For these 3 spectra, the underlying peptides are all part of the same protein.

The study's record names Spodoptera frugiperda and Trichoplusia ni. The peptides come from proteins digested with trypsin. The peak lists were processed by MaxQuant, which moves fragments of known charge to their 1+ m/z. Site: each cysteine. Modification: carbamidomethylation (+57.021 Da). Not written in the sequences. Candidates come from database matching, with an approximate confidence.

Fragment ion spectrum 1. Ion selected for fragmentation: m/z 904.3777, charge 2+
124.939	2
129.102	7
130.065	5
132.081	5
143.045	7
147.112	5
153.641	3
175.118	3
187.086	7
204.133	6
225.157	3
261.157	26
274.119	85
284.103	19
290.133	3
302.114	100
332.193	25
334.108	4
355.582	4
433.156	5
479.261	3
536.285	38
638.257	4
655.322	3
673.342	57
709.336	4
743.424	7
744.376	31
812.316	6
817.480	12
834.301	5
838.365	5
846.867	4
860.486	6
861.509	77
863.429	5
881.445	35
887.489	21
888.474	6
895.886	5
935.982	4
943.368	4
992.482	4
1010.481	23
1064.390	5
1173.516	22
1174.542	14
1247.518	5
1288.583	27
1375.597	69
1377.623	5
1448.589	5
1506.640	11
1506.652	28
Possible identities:
- DWMSDYEHAHGFAGGK (99%)
Explained peaks:
mz,ion
147.11,y1
204.13,y2
261.16,y3
332.19,y4
479.26,y5
536.29,y6
673.34,y7
744.38,y8
881.45,y9
1010.48,y10
1288.58,y12
1375.60,y13
1506.64,y14
846.87,y15 2+
302.11,b2
433.16,b3
1064.39,b8
129.10,y1-H2O
992.48,y10-H2O
838.37,y15-NH3 2+
284.10,b2-H2O
274.12,a2
334.11,int MSD

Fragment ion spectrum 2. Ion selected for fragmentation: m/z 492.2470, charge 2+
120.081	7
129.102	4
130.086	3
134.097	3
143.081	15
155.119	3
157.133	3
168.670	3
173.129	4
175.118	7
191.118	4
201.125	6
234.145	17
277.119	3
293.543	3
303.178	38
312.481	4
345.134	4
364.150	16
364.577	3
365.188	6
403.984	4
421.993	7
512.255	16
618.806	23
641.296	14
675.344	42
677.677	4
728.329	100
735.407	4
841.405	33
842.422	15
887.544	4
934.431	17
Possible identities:
- AAISEFMSK (99%)
Explained peaks:
mz,ion
234.15,y2
365.19,y3
512.26,y4
641.30,y5
728.33,y6
841.41,y7
143.08,b2
129.10,y1-H2O
130.09,y1-NH3
173.13,int IS-CO
201.13,int IS
277.12,int EF
364.15,int SEF
120.08,imm F

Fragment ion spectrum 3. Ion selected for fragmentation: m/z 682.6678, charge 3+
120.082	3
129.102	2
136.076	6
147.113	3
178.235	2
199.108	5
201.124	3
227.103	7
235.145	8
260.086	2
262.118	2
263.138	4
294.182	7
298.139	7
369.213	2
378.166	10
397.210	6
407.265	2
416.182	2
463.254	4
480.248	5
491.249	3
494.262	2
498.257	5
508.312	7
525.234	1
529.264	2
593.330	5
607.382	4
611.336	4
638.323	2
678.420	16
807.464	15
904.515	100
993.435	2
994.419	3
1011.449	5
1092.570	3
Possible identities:
- YVDIFNSDGMPEAVTIFK (99%)
Explained peaks:
mz,ion
147.11,y1
294.18,y2
407.27,y3
508.31,y4
607.38,y5
678.42,y6
807.46,y7
904.52,y8
1092.57,y10
263.14,b2
378.17,b3
491.25,b4
638.32,b5
1011.45,b9
129.10,y1-H2O
993.44,b9-H2O
994.42,b9-NH3
235.15,a2
463.25,a4
199.11,int PE-CO
201.12,int VT
227.10,int PE
260.09,int SDG
262.12,int FN
298.14,int PEA
397.21,int PEAV
498.26,int PEAVT
611.34,int PEAVTI
120.08,imm F
136.08,imm Y

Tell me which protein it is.
Atlastin-like isoform X1 (LOC113501762, A0A7E5WDP5, Trichoplusia ni).

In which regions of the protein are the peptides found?
DWMSDYEHAHGFAGGK (202-217), YVDIFNSDGMPEAVTIFK (315-332), AAISEFMSK (719-727).

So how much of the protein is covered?
Of 770 residues, they cover 43 (6%).